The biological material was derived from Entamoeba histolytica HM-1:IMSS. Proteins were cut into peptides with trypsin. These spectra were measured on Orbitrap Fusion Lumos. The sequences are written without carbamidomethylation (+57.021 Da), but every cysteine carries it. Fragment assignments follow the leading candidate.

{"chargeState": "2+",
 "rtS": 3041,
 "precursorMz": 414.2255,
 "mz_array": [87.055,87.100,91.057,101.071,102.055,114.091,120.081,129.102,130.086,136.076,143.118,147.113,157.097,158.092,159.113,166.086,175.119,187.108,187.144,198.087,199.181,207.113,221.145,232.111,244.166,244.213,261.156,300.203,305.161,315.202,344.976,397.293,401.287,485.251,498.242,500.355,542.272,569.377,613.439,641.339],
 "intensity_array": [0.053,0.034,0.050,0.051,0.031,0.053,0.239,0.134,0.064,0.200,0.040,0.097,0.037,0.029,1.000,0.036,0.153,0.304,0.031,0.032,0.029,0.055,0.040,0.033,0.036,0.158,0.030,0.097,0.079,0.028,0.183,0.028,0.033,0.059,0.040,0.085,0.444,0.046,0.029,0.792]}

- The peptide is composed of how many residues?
  It has 7 residues.

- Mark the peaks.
  159.113,a2
641.339,y5
542.272,y4
187.108,b2
120.081,F immonium
136.076,Y immonium
175.119,y1
129.102,internal VG-28
305.161,y2-17
485.251,y3
157.097,internal VG
158.092,y1-17

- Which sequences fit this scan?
  SVVGYFR
Probability correct: 0.99

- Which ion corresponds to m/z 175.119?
  m/z 175.119 = y1; the last residue (R), charge 1+.

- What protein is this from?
  GPI transamidase component PIG-S (EHI_005120, C4M0A5), residues 220 to 226.

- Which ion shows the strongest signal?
  The ion a2 gives the peak at m/z 159.113; it corresponds to the first 2 residues (SV), charge 1+, minus CO.

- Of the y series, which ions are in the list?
  y1, y3, y4 and y5.